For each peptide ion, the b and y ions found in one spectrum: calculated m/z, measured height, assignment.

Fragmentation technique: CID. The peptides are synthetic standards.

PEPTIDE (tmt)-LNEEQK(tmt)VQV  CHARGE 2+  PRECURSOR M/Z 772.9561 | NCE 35
343.254 7 b(1)
457.297 9 b(2)
586.340 18 b(3)
600.853 33 b(6) 2+
601.833 13 y(8) 2+
650.387 59 b(7) 2+
702.471 6 y(4)
714.417 100 b(8) 2+
715.382 22 b(4)
830.530 10 y(5)
843.441 7 b(5)
959.572 11 y(6)
1088.615 5 y(7)
1200.699 2 b(6)
1202.658 13 y(8)
1299.767 3 b(7)

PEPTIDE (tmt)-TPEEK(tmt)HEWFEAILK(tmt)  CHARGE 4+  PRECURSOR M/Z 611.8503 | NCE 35
301.726 1 y(3) 2+
331.218 1 b(1)
376.276 35 y(1)
394.229 4 b(6) 3+
428.271 2 b(2)
437.243 14 b(7) 3+
489.360 56 y(2)
499.270 23 b(8) 3+
522.310 4 b(5) 2+
548.292 27 b(9) 3+
557.313 2 b(3)
591.307 86 b(10) 3+
602.444 14 y(3)
614.986 36 b(11) 3+
630.029 1 y(11) 3+
652.680 100 b(12) 3+
655.361 18 b(7) 2+
673.481 12 y(4)
686.356 3 b(4)
690.375 43 b(13) 3+
748.401 6 b(8) 2+
802.524 6 y(5)
821.935 5 b(9) 2+
886.456 3 b(10) 2+
921.975 7 b(11) 2+
949.592 3 y(6)
978.517 6 b(12) 2+

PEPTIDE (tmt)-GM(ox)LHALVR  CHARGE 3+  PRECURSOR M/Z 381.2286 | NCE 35
175.119 10 y(1)
274.187 5 y(2)
298.187 19 y(5) 2+
342.689 57 b(4) 2+
387.271 24 y(3)
434.227 14 b(2)
458.309 100 y(4)
484.283 14 b(7) 2+
547.311 19 b(3)
595.367 10 y(5)

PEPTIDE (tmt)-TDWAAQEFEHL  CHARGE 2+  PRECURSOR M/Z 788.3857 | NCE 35
269.161 12 y(2)
331.218 2 b(1)
398.203 3 y(3)
446.245 22 b(2)
545.272 8 y(4)
632.324 7 b(3)
674.314 6 y(5)
703.361 19 b(4)
722.838 100 b(10) 2+
802.373 1 y(6)
873.410 4 y(7)
902.457 18 b(6)
944.447 3 y(8)
1031.500 33 b(7)
1130.526 13 y(9)
1178.568 21 b(8)
1245.553 2 y(10)
1307.611 67 b(9)

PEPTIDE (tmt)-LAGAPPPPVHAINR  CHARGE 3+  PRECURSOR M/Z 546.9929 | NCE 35
175.119 1 y(1)
289.162 1 y(2)
305.675 14 y(5) 2+
343.254 10 b(1)
402.246 8 y(3)
403.735 11 y(7) 2+
414.291 7 b(2)
452.262 100 y(8) 2+
471.313 54 b(3)
473.283 21 y(4)
500.788 94 y(9) 2+
542.350 83 b(4)
583.848 7 b(10) 2+
584.833 8 y(11) 2+
610.342 23 y(5)
613.344 1 y(12) 2+
619.366 6 b(11) 2+
639.403 20 b(5)
675.908 8 b(12) 2+
709.410 8 y(6)
732.930 4 b(13) 2+
736.456 2 b(6)
806.463 65 y(7)
903.516 72 y(8)
1000.569 18 y(9)
1029.629 5 b(9)

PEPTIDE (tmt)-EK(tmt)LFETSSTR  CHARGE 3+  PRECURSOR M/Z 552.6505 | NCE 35
175.119 16 y(1)
359.213 60 b(1)
363.199 4 y(3)
415.281 64 b(3) 2+
450.231 12 y(4)
488.815 100 b(4) 2+
553.337 8 b(5) 2+
603.860 32 b(6) 2+
647.376 44 b(7) 2+
649.369 36 y(9) 2+
680.321 24 y(6)
690.892 32 b(8) 2+
741.416 60 b(9) 2+
827.389 20 y(7)
829.555 4 b(3)
940.473 12 y(8)

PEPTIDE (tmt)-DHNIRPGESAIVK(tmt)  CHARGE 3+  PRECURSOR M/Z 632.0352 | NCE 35
298.653 5 b(3) 2+
345.197 28 b(1)
355.195 2 b(4) 2+
376.276 15 y(1)
433.246 18 b(5) 2+
475.344 21 y(2)
482.256 6 b(2)
510.283 3 b(7) 2+
515.311 4 y(8) 2+
574.804 24 b(8) 2+
588.428 11 y(3)
593.361 3 y(9) 2+
596.299 10 b(3)
618.320 6 b(9) 2+
649.903 8 y(10) 2+
653.839 8 b(10) 2+
659.465 8 y(4)
706.925 9 y(11) 2+
709.383 7 b(4)
710.381 17 b(11) 2+
746.497 19 y(5)
759.915 12 b(12) 2+
775.454 100 y(12) 2+
865.484 2 b(5)
875.540 2 y(6)
932.561 1 y(7)
1029.614 16 y(8)

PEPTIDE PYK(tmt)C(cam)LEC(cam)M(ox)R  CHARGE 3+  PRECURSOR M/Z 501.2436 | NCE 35
175.119 8 y(1)
261.123 16 b(2)
309.694 57 b(3) 2+
322.154 2 y(2)
362.659 4 y(5) 2+
389.710 49 b(4) 2+
442.675 20 y(6) 2+
446.252 61 b(5) 2+
482.185 65 y(3)
510.773 16 b(6) 2+
590.788 16 b(7) 2+
611.228 76 y(4)
618.381 31 b(3)
621.304 100 y(7) 2+
664.306 8 b(8) 2+
702.835 49 y(8) 2+
724.312 26 y(5)
778.412 2 b(4)
884.342 14 y(6)

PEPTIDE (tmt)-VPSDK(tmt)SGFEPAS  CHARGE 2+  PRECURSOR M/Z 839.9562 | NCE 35
274.140 2 y(3)
329.239 34 b(1)
513.323 3 b(3)
536.824 3 b(6) 2+
565.335 3 b(7) 2+
627.314 3 y(10) 2+
628.350 64 b(4)
638.869 13 b(8) 2+
675.841 28 y(11) 2+
694.304 2 y(7)
703.390 100 b(9) 2+
751.916 7 b(10) 2+
787.435 49 b(11) 2+
985.608 3 b(5)
1051.562 75 y(8)
1129.662 1 b(7)
1166.589 6 y(9)
1253.621 2 y(10)
1276.730 1 b(8)
1350.674 64 y(11)
1405.773 5 b(9)

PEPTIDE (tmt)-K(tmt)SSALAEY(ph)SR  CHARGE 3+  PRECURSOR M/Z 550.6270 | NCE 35
175.119 18 y(1)
262.151 7 y(2)
294.218 12 b(1) 2+
317.615 3 y(4) 2+
337.734 10 b(2) 2+
353.134 3 y(5) 2+
381.250 45 b(3) 2+
409.676 7 y(6) 2+
416.768 64 b(4) 2+
445.194 5 y(7) 2+
473.310 100 b(5) 2+
505.181 34 y(3)
508.829 81 b(6) 2+
532.226 67 y(9) 2+
573.350 87 b(7) 2+
587.428 8 b(1)
634.223 15 y(4)
674.460 2 b(2)
694.865 28 b(8) 2+
705.260 41 y(5)
738.381 53 b(9) 2+
761.492 2 b(3)
818.344 27 y(6)
832.529 5 b(4)
889.382 15 y(7)
945.613 6 b(5)
976.414 5 y(8)
1063.446 9 y(9)

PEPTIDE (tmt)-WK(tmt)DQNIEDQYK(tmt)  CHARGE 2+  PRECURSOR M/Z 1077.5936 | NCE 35
376.276 14 y(1)
416.250 2 b(1)
539.339 9 y(2)
565.822 2 b(5) 2+
667.398 61 y(3)
744.398 10 b(8) 2+
773.507 9 b(2)
782.425 20 y(4)
808.428 3 b(9) 2+
869.972 13 y(10) 2+
888.534 86 b(3)
889.959 25 b(10) 2+
911.467 9 y(5)
1016.593 9 b(4)
1024.551 13 y(6)
1130.636 6 b(5)
1138.594 7 y(7)
1243.720 11 b(6)
1266.653 36 y(8)
1372.763 15 b(7)
1381.680 16 y(9)
1487.789 100 b(8)
1615.848 12 b(9)
1738.938 6 y(10)
1778.911 10 b(10)

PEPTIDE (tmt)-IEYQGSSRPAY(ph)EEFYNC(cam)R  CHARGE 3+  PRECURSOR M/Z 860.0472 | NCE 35
335.150 5 y(2)
343.254 11 b(1)
444.687 6 y(6) 2+
449.193 10 y(3)
472.297 28 b(2)
575.806 100 b(8) 2+
612.256 16 y(4)
624.333 4 b(9) 2+
630.723 1 y(8) 2+
635.360 11 b(3)
659.851 10 b(10) 2+
666.242 3 y(9) 2+
714.768 21 y(10) 2+
759.324 35 y(5)
763.419 22 b(4)
781.366 14 b(11) 2+
792.819 6 y(11) 2+
820.440 16 b(5)
836.335 14 y(12) 2+
845.887 21 b(12) 2+
879.851 9 y(13) 2+
888.367 21 y(6)
907.472 12 b(6)
908.361 17 y(14) 2+
910.409 42 b(13) 2+
972.391 1 y(15) 2+
983.943 37 b(14) 2+
994.504 11 b(7)
1017.409 10 y(7)
1053.922 30 y(16) 2+
1065.475 23 b(15) 2+
1118.444 4 y(17) 2+
1122.496 25 b(16) 2+
1150.605 7 b(8)
1202.511 14 b(17) 2+
1260.439 5 y(8)
1331.476 9 y(9)
1428.529 52 y(10)
1561.725 15 b(11)

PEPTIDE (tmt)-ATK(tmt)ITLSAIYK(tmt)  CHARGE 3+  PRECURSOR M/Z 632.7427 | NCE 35
301.207 5 b(1)
376.276 28 y(1)
380.260 21 b(3) 2+
402.255 2 b(2)
436.802 30 b(4) 2+
487.326 56 b(5) 2+
512.816 1 y(7) 2+
539.339 94 y(2)
543.868 51 b(6) 2+
587.384 77 b(7) 2+
622.903 51 b(8) 2+
652.423 43 y(3)
679.445 100 b(9) 2+
723.460 32 y(4)
747.987 8 y(9) 2+
760.976 27 b(10) 2+
798.510 22 y(10) 2+
810.492 51 y(5)
872.597 12 b(4)
923.576 19 y(6)
973.645 2 b(5)
1024.624 13 y(7)
1086.729 2 b(6)
1137.708 3 y(8)
1173.761 1 b(7)
1244.798 2 b(8)
1357.882 4 b(9)
1520.945 1 b(10)

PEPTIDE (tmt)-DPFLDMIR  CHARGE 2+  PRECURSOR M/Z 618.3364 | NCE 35
175.119 3 y(1)
288.203 1 y(2)
345.197 74 b(1)
419.243 89 y(3)
442.250 1 b(2)
534.270 4 y(4)
589.318 10 b(3)
647.354 3 y(5)
702.402 8 b(4)
794.423 2 y(6)
817.429 100 b(5)
891.476 100 y(7)
948.470 22 b(6)
1061.554 11 b(7)